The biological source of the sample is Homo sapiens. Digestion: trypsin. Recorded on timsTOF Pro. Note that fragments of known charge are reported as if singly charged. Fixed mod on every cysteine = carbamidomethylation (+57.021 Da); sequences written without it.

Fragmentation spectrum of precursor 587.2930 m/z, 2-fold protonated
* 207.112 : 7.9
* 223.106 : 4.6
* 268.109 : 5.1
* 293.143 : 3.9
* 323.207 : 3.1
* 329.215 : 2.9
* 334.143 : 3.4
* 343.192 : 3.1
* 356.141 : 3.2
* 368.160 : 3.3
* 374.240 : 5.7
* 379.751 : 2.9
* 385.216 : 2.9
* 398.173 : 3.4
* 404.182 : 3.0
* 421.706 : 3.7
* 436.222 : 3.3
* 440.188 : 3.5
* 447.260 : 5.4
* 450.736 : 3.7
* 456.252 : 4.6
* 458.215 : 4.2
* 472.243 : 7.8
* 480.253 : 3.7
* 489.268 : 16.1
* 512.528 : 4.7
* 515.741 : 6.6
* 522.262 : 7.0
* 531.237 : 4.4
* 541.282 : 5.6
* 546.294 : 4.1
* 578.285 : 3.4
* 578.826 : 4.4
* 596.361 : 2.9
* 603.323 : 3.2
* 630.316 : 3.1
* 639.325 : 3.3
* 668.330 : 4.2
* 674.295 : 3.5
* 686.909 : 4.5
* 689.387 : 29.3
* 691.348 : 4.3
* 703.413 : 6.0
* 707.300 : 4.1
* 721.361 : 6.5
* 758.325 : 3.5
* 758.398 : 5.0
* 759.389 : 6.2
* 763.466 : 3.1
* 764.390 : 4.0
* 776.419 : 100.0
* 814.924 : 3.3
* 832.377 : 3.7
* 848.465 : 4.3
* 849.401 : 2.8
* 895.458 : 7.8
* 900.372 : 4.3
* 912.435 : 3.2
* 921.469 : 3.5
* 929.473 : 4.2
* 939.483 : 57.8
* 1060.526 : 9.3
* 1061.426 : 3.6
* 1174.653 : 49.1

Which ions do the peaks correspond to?
y3+ +QVK (374.240), y4+ +D (489.268), y6+ +TV (689.387), y7+ +S (776.419), y8+ +Y (939.483), b3+ +AYY (398.173), y4-NH3+ (472.243), y7-NH3+ (759.389), y8-H2O+ (921.469), a2+ (207.112), precursor-H2O++ (578.285)

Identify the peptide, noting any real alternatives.
AYYSTVDQVK 99%

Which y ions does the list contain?
y3, y4, y6, y7 and y8.